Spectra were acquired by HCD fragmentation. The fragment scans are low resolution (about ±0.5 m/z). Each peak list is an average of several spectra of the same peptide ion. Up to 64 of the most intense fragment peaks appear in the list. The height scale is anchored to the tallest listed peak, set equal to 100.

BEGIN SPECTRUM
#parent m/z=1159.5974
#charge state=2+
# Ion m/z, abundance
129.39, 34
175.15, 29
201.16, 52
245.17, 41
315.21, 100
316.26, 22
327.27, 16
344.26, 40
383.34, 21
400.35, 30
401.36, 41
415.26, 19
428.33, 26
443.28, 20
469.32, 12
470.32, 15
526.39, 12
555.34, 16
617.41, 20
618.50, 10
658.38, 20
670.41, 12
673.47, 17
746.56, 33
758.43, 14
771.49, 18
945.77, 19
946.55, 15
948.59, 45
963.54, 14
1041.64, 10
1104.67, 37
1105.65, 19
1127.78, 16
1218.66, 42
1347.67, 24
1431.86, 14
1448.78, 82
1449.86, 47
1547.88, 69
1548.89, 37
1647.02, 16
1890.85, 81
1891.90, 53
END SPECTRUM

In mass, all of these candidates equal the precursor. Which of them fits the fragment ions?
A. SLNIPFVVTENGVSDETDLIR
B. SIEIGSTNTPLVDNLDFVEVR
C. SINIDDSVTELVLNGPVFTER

A, SLNIPFVVTENGVSDETDLIR.

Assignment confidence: 0.99
Labelled peaks: 175.15 (y1), 401.36 (y3), 617.41 (y5), 746.56 (y6), 948.59 (y8), 1104.67 (y10), 1218.66 (y11), 1347.67 (y12), 1448.78 (y13), 1547.88 (y14), 1647.02 (y15), 1890.85 (y17), 201.16 (b2), 315.21 (b3), 428.33 (b4), 771.49 (b7), 383.34 (y3-H2O), 400.35 (a4), 618.50 (y5 isotope), 1105.65 (y10 isotope), 1449.86 (y13 isotope), 1548.89 (y14 isotope), 1891.90 (y17 isotope)